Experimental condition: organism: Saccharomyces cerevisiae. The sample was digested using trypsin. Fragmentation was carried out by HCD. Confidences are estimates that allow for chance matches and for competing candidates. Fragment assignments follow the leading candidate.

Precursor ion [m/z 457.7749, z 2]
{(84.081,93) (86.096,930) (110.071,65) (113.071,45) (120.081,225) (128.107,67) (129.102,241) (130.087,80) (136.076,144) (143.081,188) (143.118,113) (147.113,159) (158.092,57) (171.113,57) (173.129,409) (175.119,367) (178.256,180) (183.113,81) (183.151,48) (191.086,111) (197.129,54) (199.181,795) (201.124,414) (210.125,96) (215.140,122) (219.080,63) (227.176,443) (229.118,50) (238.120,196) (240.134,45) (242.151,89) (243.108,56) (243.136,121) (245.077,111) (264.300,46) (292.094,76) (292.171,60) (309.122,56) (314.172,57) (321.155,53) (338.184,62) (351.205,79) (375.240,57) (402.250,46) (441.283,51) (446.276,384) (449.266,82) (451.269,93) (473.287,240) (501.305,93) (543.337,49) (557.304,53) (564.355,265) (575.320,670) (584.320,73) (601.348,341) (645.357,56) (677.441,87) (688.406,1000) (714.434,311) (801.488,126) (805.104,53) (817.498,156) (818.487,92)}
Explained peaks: y1 +R at 175.119; y3 +LN at 402.250; y4 +A at 473.287; y5 +Q at 601.348; y6 +L at 714.434; b2 +SL at 201.124; y1-NH3 at 158.092; y5-NH3 at 584.320; b2-H2O at 183.113; a2 at 173.129; parent-NH3++ at 449.266; imm. L/I at 86.096
Best match: SLLQALNR
Confidence: 0.98
Modifications: none; Molecular formula: C39H71N13O12; Share of listed intensity explained: 30%; Backbone bonds with an ion: 5 of 7; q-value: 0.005; Observed mass: 913.535 Da; Residues the ladder does not order: S1-L2, L6-N7